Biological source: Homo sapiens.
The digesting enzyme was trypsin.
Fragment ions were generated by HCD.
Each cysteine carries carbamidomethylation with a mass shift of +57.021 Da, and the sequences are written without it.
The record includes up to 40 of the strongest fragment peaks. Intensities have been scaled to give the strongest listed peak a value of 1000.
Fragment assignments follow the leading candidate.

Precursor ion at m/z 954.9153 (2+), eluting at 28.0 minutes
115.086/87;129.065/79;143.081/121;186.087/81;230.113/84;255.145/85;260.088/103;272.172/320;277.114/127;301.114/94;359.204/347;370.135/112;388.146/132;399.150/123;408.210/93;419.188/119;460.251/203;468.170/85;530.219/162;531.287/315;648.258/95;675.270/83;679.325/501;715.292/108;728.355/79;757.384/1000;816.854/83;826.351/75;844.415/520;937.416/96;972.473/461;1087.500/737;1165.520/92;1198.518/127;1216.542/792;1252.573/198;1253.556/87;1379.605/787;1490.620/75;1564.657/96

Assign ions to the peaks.
115.09 a2, 143.08 b2, 186.09 int(GQ), 230.11 b3, 255.15 y2-NH3, 260.09 int(SDG), 272.17 y2, 301.11 int(DGQ), 359.20 y3, 388.15 int(SDGQ), 460.25 y4, 530.22 b6, 531.29 y5, 675.27 b7-H2O, 757.38 y7, 844.42 y8, 972.47 y9, 1087.50 y10, 1216.54 y11, 1379.61 y12

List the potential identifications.
AASDGQYEN[Deamidated]QSPEATSPR
ID confidence: almost certain

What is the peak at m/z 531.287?
The ion y5 gives the peak at m/z 531.287; it corresponds to the last 5 residues (ATSPR), charge 1+.

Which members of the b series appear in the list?
b2, b3 and b6.

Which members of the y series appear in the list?
y2, y3, y4, y5, y7, y8, y9, y10, y11 and y12.